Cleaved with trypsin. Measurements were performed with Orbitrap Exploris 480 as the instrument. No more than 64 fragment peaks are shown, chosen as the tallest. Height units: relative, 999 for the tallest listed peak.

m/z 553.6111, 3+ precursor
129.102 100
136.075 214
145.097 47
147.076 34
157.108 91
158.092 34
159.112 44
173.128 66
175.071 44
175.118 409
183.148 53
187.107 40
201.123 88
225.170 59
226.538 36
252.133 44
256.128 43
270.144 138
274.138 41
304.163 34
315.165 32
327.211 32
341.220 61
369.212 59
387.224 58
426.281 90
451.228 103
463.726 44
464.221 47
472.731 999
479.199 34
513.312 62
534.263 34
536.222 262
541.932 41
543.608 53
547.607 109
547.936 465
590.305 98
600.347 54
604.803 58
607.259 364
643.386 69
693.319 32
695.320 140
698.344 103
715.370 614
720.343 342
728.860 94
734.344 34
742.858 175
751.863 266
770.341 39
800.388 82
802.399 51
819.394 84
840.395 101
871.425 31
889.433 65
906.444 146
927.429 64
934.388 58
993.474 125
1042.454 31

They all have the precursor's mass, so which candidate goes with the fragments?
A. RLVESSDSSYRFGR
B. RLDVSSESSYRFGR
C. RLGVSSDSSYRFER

RLGVSSDSSYRFER (C).

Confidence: high
Peak assignments: 175.118 y1 | 304.163 y2 | 451.228 y3 | 472.731 y7++ | 695.320 y12++ | 751.863 y13++ | 327.211 b3 | 426.281 b4 | 513.312 b5 | 600.347 b6 | 715.370 b7 | 802.399 b8 | 889.433 b9 | 604.803 b11++ | 742.858 b13++ | 157.108 y1-H2O | 158.092 y1-NH3 | 590.305 y4-NH3 | 840.395 y6-NH3 | 927.429 y7-NH3 | 463.726 y7-H2O++ | 464.221 y7-NH3++ | 1042.454 y8-NH3 | 698.344 b7-NH3 | 871.425 b9-H2O | 734.344 b13-NH3++ | 547.607 precursor-H2O+++ | 547.936 precursor-NH3+++ | 147.076 internal-SS-CO | 159.112 internal-VS-CO | 175.071 internal-SS | 187.107 internal-VS | 256.128 internal-VSS-H2O | 274.138 internal-VSS | 136.075 imm. Y